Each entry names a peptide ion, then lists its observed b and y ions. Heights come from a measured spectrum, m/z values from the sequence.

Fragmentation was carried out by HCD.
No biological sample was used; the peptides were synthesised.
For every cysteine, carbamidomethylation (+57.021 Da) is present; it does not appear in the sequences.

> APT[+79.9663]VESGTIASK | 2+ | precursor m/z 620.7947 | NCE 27
* 147.1128 17 "y(1)"
* 169.0972 22 "b(2)"
* 234.1448 14 "y(2)"
* 305.1819 19 "y(3)"
* 350.1112 18 "b(3)"
* 446.2427 7 "y(9)^2+"
* 449.1796 7 "b(4)"
* 576.3351 15 "y(6)"
* 578.2222 9 "b(5)"
* 585.2761 74 "y(11)^2+"
* 663.3672 51 "y(7)"
* 665.2542 6 "b(6)"
* 792.4098 100 "y(8)"
* 891.4782 30 "y(9)"
* 1072.4922 14 "y(10)"

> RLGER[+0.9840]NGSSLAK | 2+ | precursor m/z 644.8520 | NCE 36
* 147.1128 86 "y(1)"
* 218.1499 100 "y(2)"
* 270.1924 4 "b(2)"
* 331.2340 17 "y(3)"
* 392.7067 17 "b(7)^2+"
* 418.2660 15 "y(4)"
* 456.2565 21 "b(4)"
* 505.2980 3 "y(5)"
* 562.3195 4 "y(6)"
* 613.3416 9 "b(5)"
* 676.3624 12 "y(7)"
* 727.3846 11 "b(6)"
* 784.4060 16 "b(7)"
* 871.4380 17 "b(8)"
* 958.4701 77 "b(9)"
* 1071.5542 56 "b(10)"
* 1142.5913 38 "b(11)"

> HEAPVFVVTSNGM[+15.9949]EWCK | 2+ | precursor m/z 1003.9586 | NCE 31
* 147.1128 4 "y(1)"
* 267.1088 100 "b(2)"
* 307.1435 23 "y(2)"
* 338.1459 54 "b(3)"
* 493.2228 15 "y(3)"
* 534.2671 15 "b(5)"
* 622.2654 7 "y(4)"
* 681.3355 12 "b(6)"
* 780.4039 21 "b(7)"
* 826.3222 2 "y(6)"
* 879.4723 14 "b(8)"
* 940.3652 3 "y(7)"
* 1027.3972 9 "y(8)"
* 1128.4448 16 "y(9)"
* 1227.5133 13 "y(10)"
* 1326.5817 9 "y(11)"
* 1473.6501 3 "y(12)"
* 1669.7712 9 "y(14)"
* 1740.8083 3 "y(15)"

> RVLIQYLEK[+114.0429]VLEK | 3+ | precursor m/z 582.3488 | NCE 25
* 147.1128 24 "y(1)"
* 241.6761 2 "b(4)^2+"
* 256.1768 2 "b(2)"
* 276.1554 28 "y(2)"
* 305.7054 33 "b(5)^2+"
* 365.7265 6 "y(5)^2+"
* 369.2609 19 "b(3)"
* 387.2371 35 "b(6)^2+"
* 389.2395 18 "y(3)"
* 430.2478 12 "y(6)^2+"
* 443.7791 17 "b(7)^2+"
* 482.3449 49 "b(4)"
* 486.7899 33 "y(7)^2+"
* 488.3079 22 "y(4)"
* 508.3004 3 "b(8)^2+"
* 568.3215 19 "y(8)^2+"
* 610.4035 99 "b(5)"
* 629.3693 8 "b(9)^2+"
* 632.3508 4 "y(9)^2+"
* 678.9036 13 "b(10)^2+"
* 688.8928 2 "y(10)^2+"
* 730.4457 41 "y(5)"
* 735.4456 18 "b(11)^2+"
* 773.4669 94 "b(6)"
* 799.9669 26 "b(12)^2+"
* 859.4883 100 "y(6)"
* 886.5509 24 "b(7)"
* 972.5724 41 "y(7)"
* 1015.5935 16 "b(8)"
* 1135.6357 29 "y(8)"
* 1263.6943 1 "y(9)"

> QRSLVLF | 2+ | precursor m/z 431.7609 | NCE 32
* 166.0863 42 "y(1)"
* 243.1452 2 "b(4)^2+"
* 279.1703 13 "y(2)"
* 285.1670 12 "b(2)"
* 372.1990 3 "b(3)"
* 485.2831 32 "b(4)"
* 584.3515 100 "b(5)"
* 697.4355 32 "b(6)"

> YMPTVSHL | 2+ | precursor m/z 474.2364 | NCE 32
* 132.1019 13 "y(1)"
* 269.1608 56 "y(2)"
* 295.1111 9 "b(2)"
* 327.1845 87 "y(6)^2+"
* 356.1928 52 "y(3)"
* 455.2613 30 "y(4)"
* 556.3090 48 "y(5)"
* 653.3617 100 "y(6)"
* 784.4022 3 "y(7)"

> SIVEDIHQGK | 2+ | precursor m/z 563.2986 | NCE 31
* 147.1128 12 "y(1)"
* 201.1234 74 "b(2)"
* 204.1343 6 "y(2)"
* 300.1918 11 "b(3)"
* 332.1928 13 "y(3)"
* 349.1850 4 "y(6)^2+"
* 413.7063 6 "y(7)^2+"
* 429.2344 4 "b(4)"
* 463.2405 52 "y(8)^2+"
* 469.2518 24 "y(4)"
* 544.2613 5 "b(5)"
* 582.3358 20 "y(5)"
* 697.3628 39 "y(6)"
* 826.4053 60 "y(7)"
* 925.4738 100 "y(8)"

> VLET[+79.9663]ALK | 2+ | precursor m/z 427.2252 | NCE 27
* 147.1128 14 "y(1)"
* 213.1598 37 "b(2)"
* 260.1969 8 "y(2)"
* 331.2340 11 "y(3)"
* 377.6909 13 "y(6)^2+"
* 512.2480 5 "y(4)"
* 641.2906 68 "y(5)"
* 754.3746 100 "y(6)"

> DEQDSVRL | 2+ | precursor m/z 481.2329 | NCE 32
* 132.1019 35 "y(1)"
* 245.0768 35 "b(2)"
* 288.2030 28 "y(2)"
* 387.2714 14 "y(3)"
* 474.3035 58 "y(4)"
* 589.3304 100 "y(5)"
* 717.3890 95 "y(6)"

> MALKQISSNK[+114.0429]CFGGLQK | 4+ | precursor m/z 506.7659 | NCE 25
* 147.1128 18 "y(1)"
* 203.0849 22 "b(2)"
* 275.1714 7 "y(2)"
* 316.1689 3 "b(3)"
* 325.1870 6 "y(6)^2+"
* 343.2069 3 "b(6)^2+"
* 386.7229 7 "b(7)^2+"
* 388.2554 3 "y(3)"
* 405.2024 7 "y(7)^2+"
* 405.8887 2 "b(10)^3+"
* 444.2639 3 "b(4)"
* 445.2769 15 "y(4)"
* 459.2322 5 "b(11)^3+"
* 487.2604 15 "b(9)^2+"
* 502.2984 70 "y(5)"
* 526.2713 15 "y(8)^2+"
* 527.2621 4 "b(13)^3+"
* 570.2982 17 "y(14)^3+"
* 572.3225 20 "b(5)"
* 583.2928 15 "y(9)^2+"
* 607.9929 46 "y(15)^3+"
* 608.3293 47 "b(10)^2+"
* 626.8088 34 "y(10)^2+"
* 631.6719 100 "y(16)^3+"
* 649.3668 44 "y(6)"
* 670.3248 46 "y(11)^2+"
* 685.4066 12 "b(6)"
* 688.3447 8 "b(11)^2+"
* 726.8668 9 "y(12)^2+"
* 772.4386 4 "b(7)"
* 790.8961 10 "y(13)^2+"
* 809.3975 26 "y(7)"
* 854.9436 11 "y(14)^2+"
* 875.4424 3 "b(15)^2+"
* 1051.5353 3 "y(8)"

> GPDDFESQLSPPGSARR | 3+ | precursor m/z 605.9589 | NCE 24
* 155.0815 13 "b(2)"
* 270.1085 17 "b(3)"
* 370.7117 35 "y(7)^2+"
* 385.1354 22 "b(4)"
* 414.2278 22 "y(8)^2+"
* 470.7698 13 "y(9)^2+"
* 532.2038 9 "b(5)"
* 534.7991 9 "y(10)^2+"
* 578.3151 61 "y(11)^2+"
* 642.8364 74 "y(12)^2+"
* 661.2464 9 "b(6)"
* 716.3706 65 "y(13)^2+"
* 773.8840 52 "y(14)^2+"
* 831.3975 100 "y(15)^2+"

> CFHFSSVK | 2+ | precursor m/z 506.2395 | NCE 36
* 147.1128 100 "y(1)"
* 246.1812 21 "y(2)"
* 308.1064 3 "b(2)"
* 333.2133 15 "y(3)"
* 352.6899 41 "y(6)^2+"
* 420.2453 41 "y(4)"
* 426.2242 9 "y(7)^2+"
* 445.1653 89 "b(3)"
* 567.3137 56 "y(5)"
* 592.2336 25 "b(4)"
* 679.2657 13 "b(5)"
* 704.3726 47 "y(6)"
* 766.2977 13 "b(6)"
* 851.4410 4 "y(7)"